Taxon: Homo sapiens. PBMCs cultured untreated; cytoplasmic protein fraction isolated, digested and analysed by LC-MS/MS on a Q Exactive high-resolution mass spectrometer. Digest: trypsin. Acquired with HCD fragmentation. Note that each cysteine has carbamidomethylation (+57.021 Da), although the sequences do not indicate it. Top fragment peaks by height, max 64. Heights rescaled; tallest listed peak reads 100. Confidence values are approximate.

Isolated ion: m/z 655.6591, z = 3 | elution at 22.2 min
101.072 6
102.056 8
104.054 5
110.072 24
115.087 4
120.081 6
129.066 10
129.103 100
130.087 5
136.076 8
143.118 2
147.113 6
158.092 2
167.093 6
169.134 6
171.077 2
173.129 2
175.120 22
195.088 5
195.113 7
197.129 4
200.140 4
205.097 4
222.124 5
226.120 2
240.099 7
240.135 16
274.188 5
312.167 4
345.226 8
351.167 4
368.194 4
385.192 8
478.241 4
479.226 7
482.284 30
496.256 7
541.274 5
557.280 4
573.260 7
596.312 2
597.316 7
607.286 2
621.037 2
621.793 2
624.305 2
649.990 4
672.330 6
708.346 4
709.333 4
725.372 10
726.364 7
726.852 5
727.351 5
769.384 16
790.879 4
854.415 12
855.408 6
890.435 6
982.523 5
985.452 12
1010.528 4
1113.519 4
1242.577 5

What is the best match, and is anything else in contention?
(pyro)-QQKQQVEKMEQDHAVR, 99%

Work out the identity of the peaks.
mz,ion
175.120,y1
274.188,y2
345.226,y3
482.284,y4
597.316,y5
725.372,y6
854.415,y7
985.452,y8
557.280,y9^2+
240.099,b2
368.194,b3
496.256,b4
158.092,y1-17
708.346,y6-17
726.364,y12-18^2+
726.852,y12-17^2+
790.879,y13-17^2+
351.167,b3-17
478.241,b4-18
479.226,b4-17
607.286,b5-17
649.990,p-17^3+
101.072,Q immonium
102.056,E immonium
104.054,M immonium
110.072,H immonium
727.351,y12-17^2+ iso1

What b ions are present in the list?
b2, b3 and b4.

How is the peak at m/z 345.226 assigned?
It is y3 at m/z 345.226: the last 3 residues (AVR), charge 1+.

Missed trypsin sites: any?
Cleavage did not occur after K3 and K8; the total is 2.